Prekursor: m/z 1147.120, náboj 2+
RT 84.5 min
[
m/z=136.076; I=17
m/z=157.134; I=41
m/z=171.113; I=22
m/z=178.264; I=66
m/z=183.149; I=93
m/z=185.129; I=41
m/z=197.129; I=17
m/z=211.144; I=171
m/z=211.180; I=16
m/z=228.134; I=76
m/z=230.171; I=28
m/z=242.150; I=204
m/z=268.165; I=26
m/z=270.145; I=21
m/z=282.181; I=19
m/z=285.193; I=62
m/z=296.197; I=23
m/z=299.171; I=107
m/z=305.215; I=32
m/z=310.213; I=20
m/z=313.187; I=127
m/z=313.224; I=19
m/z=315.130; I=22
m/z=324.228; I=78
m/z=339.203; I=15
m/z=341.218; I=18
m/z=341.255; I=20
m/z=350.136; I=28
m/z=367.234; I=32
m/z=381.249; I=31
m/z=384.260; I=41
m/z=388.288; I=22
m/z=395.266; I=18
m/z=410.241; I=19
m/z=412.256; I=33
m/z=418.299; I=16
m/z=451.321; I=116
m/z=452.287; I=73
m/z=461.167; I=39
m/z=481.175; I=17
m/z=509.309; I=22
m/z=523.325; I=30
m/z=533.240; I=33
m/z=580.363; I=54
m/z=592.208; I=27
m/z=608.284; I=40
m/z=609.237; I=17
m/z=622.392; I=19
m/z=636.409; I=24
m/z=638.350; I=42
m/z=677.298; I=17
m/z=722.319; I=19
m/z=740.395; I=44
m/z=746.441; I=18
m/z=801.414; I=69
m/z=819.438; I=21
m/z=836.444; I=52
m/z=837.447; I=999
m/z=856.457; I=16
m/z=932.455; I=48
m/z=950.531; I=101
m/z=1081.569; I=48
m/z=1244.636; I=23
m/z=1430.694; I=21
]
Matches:
1. AIGAVPLIQGEYMIPC[Carbamidomethyl]EK[TMTpro], 99%
Mods: carbamidomethylation on C16 and a TMTpro tag on K18 | Calculated mass: 2292.2183 Da | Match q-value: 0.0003 | Precursor neutral mass: 2292.225 Da | Stretches of unproven order: A1-I2, I8-Q9, G10-E11
Ions assigned: 136.08 [imm Y]; 157.13 [a2]; 171.11 [int(IG)]; 183.15 [int(PL-CO)]; 185.13 [b2]; 197.13 [int(VP)]; 211.14 [int(PL)]; 228.13 [int(GAV)]; 242.15 [b3]; 268.17 [int(AVP)]; 285.19 [a4]; 299.17 [int(IQG)]; 305.22 [cleaved tag]; 310.21 [int(VPL)]; 313.19 [b4]; 315.13 [int(QGE)]; 324.23 [int(PLI)]; 341.22 [int(IGAV)]; 350.14 [int(GEY)]; 381.25 [int(AVPL)]; 384.26 [a5]; 412.26 [b5]; 451.32 [y1]; 452.29 [int(PLIQ)]; 481.18 [int(GEYM)]; 509.31 [b6]; 580.36 [y2]; 622.39 [b7]; 638.35 [int(PLIQGE)]; 740.40 [y3]; 819.44 [y4-H2O]; 837.45 [y4]; 950.53 [y5]; 1081.57 [y6]; 1244.64 [y7]; 1430.69 [y9]

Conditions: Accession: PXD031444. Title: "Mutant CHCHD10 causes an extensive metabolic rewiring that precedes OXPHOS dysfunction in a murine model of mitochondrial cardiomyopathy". Sample species: Mus musculus. Experimental condition: material: heart. The sample was digested using trypsin. Note that the data were acquired on Orbitrap Fusion Lumos with HCD fragmentation.